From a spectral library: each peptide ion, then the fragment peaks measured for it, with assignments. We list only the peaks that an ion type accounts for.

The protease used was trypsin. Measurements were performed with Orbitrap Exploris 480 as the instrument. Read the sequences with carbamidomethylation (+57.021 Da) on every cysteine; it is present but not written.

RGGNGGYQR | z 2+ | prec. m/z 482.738
112.087 1 = R-17 immonium
136.076 2 = Y immonium
158.092 1 = y1-17
175.119 4 = y1
499.237 4 = b6
634.307 3 = a7
662.300 4 = b7
762.367 3 = a8
790.357 4 = b8
808.369 6 = y8
964.470 100 = precursor
Assignment confidence: firm

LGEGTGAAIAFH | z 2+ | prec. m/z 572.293
110.071 27 = H immonium
120.081 10 = F immonium
156.077 100 = y1
159.076 13 = GT internal
169.061 4 = GE-18 internal
171.113 54 = b2
187.071 29 = GE internal
230.114 4 = TGA internal
244.093 22 = GEG internal
256.166 8 = AAI internal
272.161 5 = a3
285.135 7 = y2-18
300.156 14 = b3
303.145 59 = y2
313.187 5 = GAAI internal
345.141 4 = GEGT internal
374.182 72 = y3
440.214 5 = b5-18
487.267 40 = y4
558.303 49 = y5
629.338 25 = y6
639.310 12 = b8-18
686.362 68 = y7
787.408 25 = y8
826.422 38 = y9-18
844.431 59 = y9
955.458 12 = y10-18
973.469 13 = y10
1012.485 39 = y11-18
1030.495 59 = y11
Assignment confidence: firm

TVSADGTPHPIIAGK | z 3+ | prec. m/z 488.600
110.071 13 = H immonium
129.102 39 = y1-18
130.086 9 = y1-17
147.113 15 = y1
173.128 100 = a2
201.123 24 = b2
204.134 9 = y2
258.145 5 = y3-17
275.172 11 = y3
388.254 5 = y4
598.391 45 = y6
832.503 57 = y8
972.556 7 = y10-18
1105.596 18 = y11
1245.660 9 = y13-18
1263.670 13 = y13
Assignment confidence: firm

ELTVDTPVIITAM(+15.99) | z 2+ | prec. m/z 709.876
166.053 100 = y1
173.092 19 = y2-64
215.139 51 = a2
225.124 11 = b2-18
237.091 56 = y2
243.134 22 = b2
310.213 26 = PVI internal
316.150 10 = TVD internal
326.171 29 = b3-18
338.138 26 = y3
344.181 11 = b3
413.203 20 = VDTP internal
423.297 10 = PVII internal
425.239 11 = b4-18
451.222 12 = y4
641.314 20 = b6-18
659.326 8 = b6
837.437 13 = b8-18
855.449 13 = b8
Assignment confidence: firm

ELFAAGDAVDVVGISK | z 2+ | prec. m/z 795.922
120.081 67 = F immonium
129.102 9 = y1-18
147.113 6 = y1
191.118 11 = FA-28 internal
215.139 49 = a2
219.113 18 = FA internal
225.124 8 = b2-18
234.145 18 = y2
243.134 49 = b2
290.150 7 = FAA internal
314.171 6 = VDV internal
315.130 5 = AAGD internal
332.197 4 = LFA internal
347.229 4 = y3
371.193 4 = DVVG internal
372.192 36 = b3-18
385.209 9 = AVDV internal
390.202 25 = b3
404.250 38 = y4
443.229 15 = b4-18
461.239 10 = b4
503.319 25 = y5
514.266 5 = b5-18
602.387 18 = y6
717.414 33 = y7
816.483 21 = y8
887.519 27 = y9
1002.549 20 = y10
1059.568 100 = y11
1130.606 82 = y12
1201.642 54 = y13
1348.712 20 = y14
Assignment confidence: firm